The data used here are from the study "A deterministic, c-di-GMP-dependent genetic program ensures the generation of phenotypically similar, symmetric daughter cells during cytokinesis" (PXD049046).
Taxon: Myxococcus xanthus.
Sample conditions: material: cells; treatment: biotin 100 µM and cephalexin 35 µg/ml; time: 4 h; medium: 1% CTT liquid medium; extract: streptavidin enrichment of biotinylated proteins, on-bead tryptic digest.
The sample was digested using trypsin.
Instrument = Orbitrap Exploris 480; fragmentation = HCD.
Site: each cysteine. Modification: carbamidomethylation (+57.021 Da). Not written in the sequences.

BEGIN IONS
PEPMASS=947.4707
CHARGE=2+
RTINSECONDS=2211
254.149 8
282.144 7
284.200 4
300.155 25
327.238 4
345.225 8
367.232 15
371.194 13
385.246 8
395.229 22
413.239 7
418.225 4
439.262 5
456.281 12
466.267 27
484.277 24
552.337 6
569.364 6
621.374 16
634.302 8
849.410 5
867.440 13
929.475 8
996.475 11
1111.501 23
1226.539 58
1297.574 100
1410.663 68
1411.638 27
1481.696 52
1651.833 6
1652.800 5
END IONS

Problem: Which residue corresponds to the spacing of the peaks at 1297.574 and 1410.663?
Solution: The difference is 113.089, which corresponds to leucine or isoleucine (L/I), residue mass 113.084.

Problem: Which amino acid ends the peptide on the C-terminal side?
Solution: Arginine, i.e. R.

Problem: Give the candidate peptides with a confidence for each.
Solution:
* ELGLALADDEMDYLVAR (very high)

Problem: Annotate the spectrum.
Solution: 345.225 is y3 +VAR | 621.374 is y5 +YL | 867.440 is y7 +MD | 996.475 is y8 +E | 1111.501 is y9 +D | 1226.539 is y10 +D | 1297.574 is y11 +A | 1410.663 is y12 +L | 1481.696 is y13 +A | 300.155 is b3 +ELG | 413.239 is b4 +L | 484.277 is b5 +A | 282.144 is b3-H2O | 395.229 is b4-H2O | 466.267 is b5-H2O | 385.246 is a4 | 456.281 is a5 | 284.200 is int LGL | 371.194 is int ALAD

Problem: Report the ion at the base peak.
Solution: m/z: 1297.574 | Ion: y11 | Description: the last 11 residues (ADDEMDYLVAR), charge 1+